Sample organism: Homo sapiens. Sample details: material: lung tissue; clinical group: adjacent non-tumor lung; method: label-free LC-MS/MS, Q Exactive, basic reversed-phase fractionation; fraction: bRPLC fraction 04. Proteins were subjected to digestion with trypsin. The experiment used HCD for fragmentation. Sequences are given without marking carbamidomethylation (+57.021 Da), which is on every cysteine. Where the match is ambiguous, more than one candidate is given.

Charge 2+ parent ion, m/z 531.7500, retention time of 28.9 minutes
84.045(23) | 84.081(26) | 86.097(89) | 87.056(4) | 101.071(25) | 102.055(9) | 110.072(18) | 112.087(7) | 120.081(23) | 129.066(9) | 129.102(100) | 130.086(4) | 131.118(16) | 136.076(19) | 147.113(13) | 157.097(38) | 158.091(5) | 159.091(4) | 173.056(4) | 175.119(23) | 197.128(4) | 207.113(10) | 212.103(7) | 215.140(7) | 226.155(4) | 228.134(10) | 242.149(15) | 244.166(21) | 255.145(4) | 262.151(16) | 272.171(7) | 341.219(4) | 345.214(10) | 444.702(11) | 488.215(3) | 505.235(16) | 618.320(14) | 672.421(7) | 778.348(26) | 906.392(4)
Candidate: [Carbamyl]-LQCLNESR
P(correct): 90%
Other contenders: nothing close
Modifications: carbamylation on the N-terminus
Chemical formula: C41H71N15O16S
Theoretical neutral mass: 1061.4924 Da
Mass error: -6.5 ppm
Explained intensity: 63%
Cleavages seen: 6 of 7
Protein match: PITH domain-containing protein 1 (PITHD1, Q9GZP4)
Species: Homo sapiens
Observed mass: 1061.485 Da
Residues the ladder does not order: N5-E6
Ion assignments: {"imm. E-H2O": 84.045, "imm. L/I": 86.097, "imm. N": 87.056, "imm. Q": 101.071, "imm. E": 102.055, "imm. R-NH3": 112.087, "a(1)": 129.102, "b(1)": 157.097, "y(1)-NH3": 158.091, "y(1)": 175.119, "int(LN)": 228.134, "y(2)": 262.151, "y(7)-H2O++": 444.702, "y(4)": 505.235, "y(5)": 618.320, "y(6)": 778.348}